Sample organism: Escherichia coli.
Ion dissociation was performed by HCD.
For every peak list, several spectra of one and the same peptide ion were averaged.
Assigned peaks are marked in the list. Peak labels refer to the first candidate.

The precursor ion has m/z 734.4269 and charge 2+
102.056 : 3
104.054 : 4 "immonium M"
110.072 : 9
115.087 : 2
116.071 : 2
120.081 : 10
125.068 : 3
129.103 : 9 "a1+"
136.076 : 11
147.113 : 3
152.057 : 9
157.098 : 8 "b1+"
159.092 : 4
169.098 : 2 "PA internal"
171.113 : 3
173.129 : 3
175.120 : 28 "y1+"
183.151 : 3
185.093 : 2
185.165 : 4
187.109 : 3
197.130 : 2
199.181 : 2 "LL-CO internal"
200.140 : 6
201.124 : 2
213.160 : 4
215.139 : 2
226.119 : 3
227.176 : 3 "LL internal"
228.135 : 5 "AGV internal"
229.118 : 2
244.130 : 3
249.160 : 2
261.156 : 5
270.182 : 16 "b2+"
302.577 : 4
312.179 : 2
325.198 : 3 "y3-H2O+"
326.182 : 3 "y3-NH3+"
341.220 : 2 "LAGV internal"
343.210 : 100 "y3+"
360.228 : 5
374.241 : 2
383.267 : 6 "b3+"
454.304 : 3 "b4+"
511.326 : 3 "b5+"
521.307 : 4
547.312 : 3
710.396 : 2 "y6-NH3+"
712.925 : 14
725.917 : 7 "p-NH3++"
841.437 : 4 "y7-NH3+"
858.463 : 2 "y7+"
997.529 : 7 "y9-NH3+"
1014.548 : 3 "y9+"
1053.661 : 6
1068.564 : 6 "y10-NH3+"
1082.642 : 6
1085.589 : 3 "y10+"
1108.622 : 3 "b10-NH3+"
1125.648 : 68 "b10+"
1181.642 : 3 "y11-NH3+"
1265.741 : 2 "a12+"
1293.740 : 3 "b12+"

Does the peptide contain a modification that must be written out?
Yes. To be listed: carbamylation on the N-terminus.

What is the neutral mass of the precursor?
Multiplying (m/z − 1.00728) by 2 gives a neutral mass of 1466.839 Da.

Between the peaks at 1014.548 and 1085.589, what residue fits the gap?
With a residue mass of 71.037, alanine (A) matches the gap of 71.041.

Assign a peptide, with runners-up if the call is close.
(carb)-LLLAGVMLRDPAR (prob. 99%)

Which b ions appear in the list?
b1, b2, b3, b4, b5, b10 and b12.

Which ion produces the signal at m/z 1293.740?
What appears at m/z 1293.740 is b12+, namely the first 12 residues (LLLAGVMLRDPA), charge 1+.